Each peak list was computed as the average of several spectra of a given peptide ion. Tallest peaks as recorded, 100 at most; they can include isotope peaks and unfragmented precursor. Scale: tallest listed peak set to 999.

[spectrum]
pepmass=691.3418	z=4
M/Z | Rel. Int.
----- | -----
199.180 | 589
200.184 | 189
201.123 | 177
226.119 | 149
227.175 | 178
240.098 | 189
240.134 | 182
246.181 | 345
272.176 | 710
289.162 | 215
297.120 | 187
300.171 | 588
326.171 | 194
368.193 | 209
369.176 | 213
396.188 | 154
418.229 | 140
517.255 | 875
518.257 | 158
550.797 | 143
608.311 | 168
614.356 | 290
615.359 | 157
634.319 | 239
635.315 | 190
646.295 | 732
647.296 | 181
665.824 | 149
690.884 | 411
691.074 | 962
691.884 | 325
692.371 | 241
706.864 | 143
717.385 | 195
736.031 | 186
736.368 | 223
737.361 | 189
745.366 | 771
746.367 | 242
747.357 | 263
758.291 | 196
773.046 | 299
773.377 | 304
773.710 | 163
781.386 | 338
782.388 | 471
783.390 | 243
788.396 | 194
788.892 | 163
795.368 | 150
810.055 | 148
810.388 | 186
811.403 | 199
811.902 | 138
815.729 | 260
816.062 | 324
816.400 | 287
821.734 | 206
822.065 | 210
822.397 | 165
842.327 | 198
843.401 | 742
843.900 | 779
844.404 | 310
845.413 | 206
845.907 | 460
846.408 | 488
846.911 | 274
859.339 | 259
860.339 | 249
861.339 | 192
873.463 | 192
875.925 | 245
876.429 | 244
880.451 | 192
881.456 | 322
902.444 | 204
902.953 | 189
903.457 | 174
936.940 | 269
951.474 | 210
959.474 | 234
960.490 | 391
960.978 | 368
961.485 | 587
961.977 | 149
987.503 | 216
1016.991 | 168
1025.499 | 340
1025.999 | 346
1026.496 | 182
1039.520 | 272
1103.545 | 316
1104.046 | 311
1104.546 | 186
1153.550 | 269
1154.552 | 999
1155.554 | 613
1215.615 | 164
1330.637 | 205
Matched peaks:
289.162 → y2 +NR
517.255 → y4 +PM
646.295 → y5 +E
745.366 → y6 +V
873.463 → y7 +K
987.503 → y8 +N
550.797 → y9++ +I
1215.615 → y10 +D
608.311 → y10++
1330.637 → y11 +N(+0.98)
665.824 → y11++
747.357 → y12++ +Y
811.403 → y13++ +K
875.925 → y14++ +E
960.978 → y16++ +GI
1025.499 → y17++ +E
1103.545 → y19++ +GV
736.031 → y19+++
821.734 → y21+++ +EQ
300.171 → b2 +LW
1016.991 → y17-NH3++
936.940 → b16-NH3++
272.176 → a2
326.171 → internal VEP
518.257 → y4 isotope
647.296 → y5 isotope
736.368 → y19+++ isotope
746.367 → y6 isotope
811.902 → y13++ isotope
822.065 → y21+++ isotope
822.397 → y21+++ 2nd isotope
876.429 → y14++ isotope
961.485 → y16++ isotope
961.977 → y16++ 2nd isotope
1025.999 → y17++ isotope
1026.496 → y17++ 2nd isotope
1104.046 → y19++ isotope
1104.546 → y19++ 2nd isotope
Proposed sequence: LWEQGVEGIEKYN(+0.98)DINKVEPMNR
Estimated confidence: confident
Modified residues: deamidation on N13
Share of listed intensity explained: 38%
Backbone bonds with an ion: 16 of 22
Protein: Phosphoadenosine 5'-phosphosulfate reductase (cysH, P17854)
Protein positions: 120-142
Organism: Escherichia coli
Order not shown by the fragments: L1-W2, E3-Q4, G5-V6, G8-I9, P20-M21, N22-R23

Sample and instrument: The specimen is from Escherichia coli. Which fragmentation method? HCD.